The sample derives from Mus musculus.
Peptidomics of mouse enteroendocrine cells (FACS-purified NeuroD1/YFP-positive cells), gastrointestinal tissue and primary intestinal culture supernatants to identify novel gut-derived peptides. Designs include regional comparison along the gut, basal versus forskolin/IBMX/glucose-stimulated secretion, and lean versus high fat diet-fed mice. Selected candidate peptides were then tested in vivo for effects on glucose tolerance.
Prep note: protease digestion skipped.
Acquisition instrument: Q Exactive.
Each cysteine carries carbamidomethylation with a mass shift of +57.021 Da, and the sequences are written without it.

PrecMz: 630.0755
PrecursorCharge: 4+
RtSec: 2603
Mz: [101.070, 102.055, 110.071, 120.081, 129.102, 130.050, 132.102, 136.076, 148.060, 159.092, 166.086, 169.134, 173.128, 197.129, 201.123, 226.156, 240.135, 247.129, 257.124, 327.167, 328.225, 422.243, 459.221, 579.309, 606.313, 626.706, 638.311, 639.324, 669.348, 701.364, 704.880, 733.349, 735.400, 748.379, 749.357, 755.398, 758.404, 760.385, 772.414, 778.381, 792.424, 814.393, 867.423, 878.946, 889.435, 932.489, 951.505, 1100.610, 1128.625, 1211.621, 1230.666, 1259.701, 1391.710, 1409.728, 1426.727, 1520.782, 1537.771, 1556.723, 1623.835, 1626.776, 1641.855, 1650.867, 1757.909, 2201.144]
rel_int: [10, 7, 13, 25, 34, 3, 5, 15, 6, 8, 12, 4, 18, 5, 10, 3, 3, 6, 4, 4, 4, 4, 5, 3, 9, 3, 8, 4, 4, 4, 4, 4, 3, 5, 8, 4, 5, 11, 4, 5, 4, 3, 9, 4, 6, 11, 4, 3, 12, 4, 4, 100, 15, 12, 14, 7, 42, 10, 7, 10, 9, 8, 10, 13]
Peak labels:
166.09  y1 +F
422.24  y3 +KQ
638.31  y5 +SE
867.42  y7 +TQ
639.32  y16+++
201.12  b2 +TV
701.36  b6
951.51  b8 +LH
1211.62  b10 +PY
606.31  b10++
1409.73  b12 +PT
1537.77  b13 +Q
1650.87  b14 +I
749.36  y6-NH3
1391.71  b12-H2O
760.39  b13-H2O++
173.13  a2
327.17  internal-PTQ
459.22  internal-PYPT
101.07  imm. Q
102.06  imm. E
110.07  imm. H
120.08  imm. F
136.08  imm. Y
Possible sequences:
#1 TVYTHVLHPYPTQITQSEKQF, probability 0.99
Mods: none
Explained intensity: 42%
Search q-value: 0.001
Protein: Dolichyl-diphosphooligosaccharide--protein glycosyltransferase subunit 1 (Rpn1, Q91YQ5)
Observed mass: 2516.273 Da